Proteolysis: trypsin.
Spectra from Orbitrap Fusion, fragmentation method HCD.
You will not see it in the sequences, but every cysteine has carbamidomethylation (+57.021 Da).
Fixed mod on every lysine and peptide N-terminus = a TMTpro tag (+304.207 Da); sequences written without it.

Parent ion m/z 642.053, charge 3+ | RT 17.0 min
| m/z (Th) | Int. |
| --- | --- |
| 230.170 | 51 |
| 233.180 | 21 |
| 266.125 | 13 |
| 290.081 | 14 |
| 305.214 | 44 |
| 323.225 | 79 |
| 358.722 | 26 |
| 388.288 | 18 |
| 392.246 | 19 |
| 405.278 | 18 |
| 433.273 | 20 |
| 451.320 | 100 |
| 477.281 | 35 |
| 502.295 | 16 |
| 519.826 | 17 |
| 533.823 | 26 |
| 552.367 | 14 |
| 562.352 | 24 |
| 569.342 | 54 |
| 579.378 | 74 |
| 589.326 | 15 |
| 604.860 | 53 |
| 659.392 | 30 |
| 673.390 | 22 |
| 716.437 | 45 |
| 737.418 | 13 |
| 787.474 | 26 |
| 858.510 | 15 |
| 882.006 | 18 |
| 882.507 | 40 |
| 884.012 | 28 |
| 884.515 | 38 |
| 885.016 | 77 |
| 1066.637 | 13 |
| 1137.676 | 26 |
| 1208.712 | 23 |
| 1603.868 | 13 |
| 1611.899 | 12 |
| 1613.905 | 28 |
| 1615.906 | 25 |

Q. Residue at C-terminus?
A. Lysine (K).

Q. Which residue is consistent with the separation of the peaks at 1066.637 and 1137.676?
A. gap=71.039; residue=alanine (A); residue mass=71.037

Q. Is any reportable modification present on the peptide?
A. The answer is no.

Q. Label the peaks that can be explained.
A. 451.32 (y1 +K), 579.38 (y2 +Q), 716.44 (y3 +H), 358.72 (y3 2+), 787.47 (y4 +A), 858.51 (y5 +A), 1066.64 (b4), 533.82 (b4 2+), 1137.68 (b5 +A), 569.34 (b5 2+), 1208.71 (b6 +A), 604.86 (b6 2+), 673.39 (b7 2+ +H), 737.42 (b8 2+ +Q), 562.35 (y2-NH3), 266.13 (HQ internal), 305.21 (whole tag)

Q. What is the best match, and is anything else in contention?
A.
1. EAEKAAHQK (0.99)

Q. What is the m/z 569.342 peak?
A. The ion b5 2+ gives the peak at m/z 569.342; it corresponds to the first 5 residues (EAEKA), charge 2+.

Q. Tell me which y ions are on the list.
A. y1, y2, y3, y4 and y5.

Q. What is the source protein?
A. POP1 homolog, ribonuclease P/MRP subunit (Pop1, D4AE75), residues 161 to 169.